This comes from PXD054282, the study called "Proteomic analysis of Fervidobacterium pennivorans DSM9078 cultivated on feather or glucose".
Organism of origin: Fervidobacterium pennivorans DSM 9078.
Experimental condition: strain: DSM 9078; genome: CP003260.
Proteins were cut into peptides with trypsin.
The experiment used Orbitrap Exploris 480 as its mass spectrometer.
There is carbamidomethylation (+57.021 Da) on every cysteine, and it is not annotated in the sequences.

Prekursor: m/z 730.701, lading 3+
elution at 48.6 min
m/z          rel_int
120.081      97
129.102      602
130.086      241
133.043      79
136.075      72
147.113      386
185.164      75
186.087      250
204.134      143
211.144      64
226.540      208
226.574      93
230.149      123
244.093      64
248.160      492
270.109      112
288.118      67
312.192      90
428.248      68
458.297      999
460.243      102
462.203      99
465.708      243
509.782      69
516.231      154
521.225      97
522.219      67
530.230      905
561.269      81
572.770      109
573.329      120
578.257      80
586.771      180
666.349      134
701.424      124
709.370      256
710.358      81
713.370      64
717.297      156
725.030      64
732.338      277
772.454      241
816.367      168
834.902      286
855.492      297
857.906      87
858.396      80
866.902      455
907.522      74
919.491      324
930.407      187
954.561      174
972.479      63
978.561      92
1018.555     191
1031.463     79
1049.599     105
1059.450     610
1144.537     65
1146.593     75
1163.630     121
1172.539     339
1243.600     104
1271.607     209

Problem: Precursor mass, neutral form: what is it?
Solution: 2189.081 Da. Working: subtract the proton mass 1.00728 from the m/z, then multiply by 3.

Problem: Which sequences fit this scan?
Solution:
#1 CPSRTDVNELVM(+15.99)AKDPLTK (firm, 99%)

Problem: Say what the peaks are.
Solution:
y4	458.297
b9^2	530.230
b9	1059.450
y1-H2O	129.102
y2	248.160
b15^2	866.902
y1	147.113
b10	1172.539
y8	919.491
y8-CH4SO	855.492
parent-CH4SO^3	709.370
b8^2	465.708
y7	772.454
y1-NH3	130.086
b11	1271.607
y9	1018.555
b8	930.407
b10^2	586.771
y9-CH4SO	954.561
b7	816.367
b6	717.297
y6	701.424
y2-H2O	230.149
y5	573.329
a11	1243.600
int M(+15.99)AKD	462.203
b9-H2O^2	521.225
int PLT	312.192
b15-NH3^2	858.396
b10-NH3^2	578.257
a1	133.043
a9	1031.463
y9^2	509.782
a10	1144.537
int NE	244.093
parent-NH3^3	725.030
int PL	211.144

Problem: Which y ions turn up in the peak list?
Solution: y1, y2, y4, y5, y6, y7, y8 and y9.